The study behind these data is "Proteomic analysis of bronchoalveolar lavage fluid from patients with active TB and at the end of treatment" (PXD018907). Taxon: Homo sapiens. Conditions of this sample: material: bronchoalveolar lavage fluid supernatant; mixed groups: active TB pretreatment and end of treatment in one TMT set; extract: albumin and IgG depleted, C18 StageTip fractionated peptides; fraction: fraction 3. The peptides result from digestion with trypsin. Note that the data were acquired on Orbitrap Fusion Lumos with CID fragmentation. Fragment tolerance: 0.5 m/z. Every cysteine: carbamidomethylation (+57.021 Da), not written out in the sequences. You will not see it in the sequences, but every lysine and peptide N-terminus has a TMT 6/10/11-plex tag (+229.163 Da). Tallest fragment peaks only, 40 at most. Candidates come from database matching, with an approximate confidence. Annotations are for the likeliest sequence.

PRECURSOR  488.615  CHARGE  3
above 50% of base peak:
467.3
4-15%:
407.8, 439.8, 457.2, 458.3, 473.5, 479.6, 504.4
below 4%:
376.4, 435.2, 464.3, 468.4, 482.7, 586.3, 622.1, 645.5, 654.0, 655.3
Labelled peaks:
473.5  y2 +PK
586.3  y3 +L
439.8  b5²⁺
Likeliest peptide: M(+15.99)RTEDLPK (prob. 60%)
Measured neutral mass: 1462.823 Da